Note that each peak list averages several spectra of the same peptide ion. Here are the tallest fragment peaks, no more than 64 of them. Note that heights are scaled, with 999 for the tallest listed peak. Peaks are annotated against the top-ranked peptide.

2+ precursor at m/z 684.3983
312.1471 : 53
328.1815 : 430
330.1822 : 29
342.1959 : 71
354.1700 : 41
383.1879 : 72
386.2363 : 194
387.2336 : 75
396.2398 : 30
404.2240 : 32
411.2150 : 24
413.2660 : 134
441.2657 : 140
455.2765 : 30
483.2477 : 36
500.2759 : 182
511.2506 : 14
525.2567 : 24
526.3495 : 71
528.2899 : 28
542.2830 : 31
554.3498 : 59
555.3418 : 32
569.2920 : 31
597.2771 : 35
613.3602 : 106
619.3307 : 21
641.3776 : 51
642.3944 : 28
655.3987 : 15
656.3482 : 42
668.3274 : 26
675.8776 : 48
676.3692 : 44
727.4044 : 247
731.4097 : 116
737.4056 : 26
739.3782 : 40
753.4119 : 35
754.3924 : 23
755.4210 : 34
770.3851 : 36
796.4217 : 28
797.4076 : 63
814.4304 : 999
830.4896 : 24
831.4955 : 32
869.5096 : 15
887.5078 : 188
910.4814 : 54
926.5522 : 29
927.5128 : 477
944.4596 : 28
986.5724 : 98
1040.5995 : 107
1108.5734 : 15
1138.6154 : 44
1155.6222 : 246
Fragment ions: y4 at 386.24 | y5 +N at 500.28 | y6 +L at 613.36 | y7 +N at 727.40 | y8 +S at 814.43 | y9 +L at 927.51 | y10 +L at 1040.60 | y11 +D at 1155.62 | b3 +LVD at 328.18 | b4 +L at 441.27 | b5 +L at 554.35 | b6 +S at 641.38 | b7 +N at 755.42 | y5-NH3 at 483.25 | y8-H2O at 796.42 | y8-NH3 at 797.41 | y9-NH3 at 910.48 | y12-NH3 2+ at 619.33 | b7-H2O at 737.41 | a4 at 413.27 | a5 at 526.35 | parent-NH3 2+ at 675.88 | int DLL at 342.20 | int NPAA at 354.17 | y4 M+1 at 387.23 | parent-NH3 2+ M+1 at 676.37
Best match: LVDLLSNLNPAAK, near certain, 99%
Mods: none; Explained intensity: 75%; Order taken from the database: L1-V2, P10-K13

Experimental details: The analysed material came from Zea mays. Fragmentation by CID.